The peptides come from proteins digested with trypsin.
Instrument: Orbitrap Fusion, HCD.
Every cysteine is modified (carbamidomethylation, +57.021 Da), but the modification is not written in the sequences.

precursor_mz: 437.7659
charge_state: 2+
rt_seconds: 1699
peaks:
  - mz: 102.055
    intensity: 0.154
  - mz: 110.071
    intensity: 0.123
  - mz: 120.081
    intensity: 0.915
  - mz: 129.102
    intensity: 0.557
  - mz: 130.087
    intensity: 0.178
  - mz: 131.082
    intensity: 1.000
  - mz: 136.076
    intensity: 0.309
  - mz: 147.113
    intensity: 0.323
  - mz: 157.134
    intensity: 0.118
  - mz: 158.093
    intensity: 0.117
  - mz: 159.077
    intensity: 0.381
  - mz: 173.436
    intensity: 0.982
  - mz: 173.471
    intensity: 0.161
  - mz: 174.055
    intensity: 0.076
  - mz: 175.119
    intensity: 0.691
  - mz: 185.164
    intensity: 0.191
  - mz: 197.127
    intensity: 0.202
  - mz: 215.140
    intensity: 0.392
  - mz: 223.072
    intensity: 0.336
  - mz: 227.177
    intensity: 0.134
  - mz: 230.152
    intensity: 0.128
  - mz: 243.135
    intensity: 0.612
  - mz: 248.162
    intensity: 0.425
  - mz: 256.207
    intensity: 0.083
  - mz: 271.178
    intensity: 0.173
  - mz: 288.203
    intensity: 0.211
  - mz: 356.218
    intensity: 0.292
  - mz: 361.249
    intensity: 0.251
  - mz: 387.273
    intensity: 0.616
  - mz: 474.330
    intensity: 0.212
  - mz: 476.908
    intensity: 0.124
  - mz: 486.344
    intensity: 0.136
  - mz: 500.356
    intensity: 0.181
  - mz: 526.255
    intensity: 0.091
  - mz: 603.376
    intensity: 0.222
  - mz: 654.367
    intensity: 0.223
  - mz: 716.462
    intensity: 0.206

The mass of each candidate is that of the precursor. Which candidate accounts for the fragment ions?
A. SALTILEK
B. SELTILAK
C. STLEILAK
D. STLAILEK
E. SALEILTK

E. A count of matched b and y ions gives 4 for A, 1 for B, 1 for C, 1 for D and 7 for E.

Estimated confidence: 99%
Ions assigned: 102.055 imm E | 129.102 y1-H2O | 130.087 y1-NH3 | 131.082 a2 | 147.113 y1 | 159.077 b2 | 230.152 y2-H2O | 248.162 y2 | 356.218 int. LEI | 361.249 y3 | 474.330 y4 | 603.376 y5 | 716.462 y6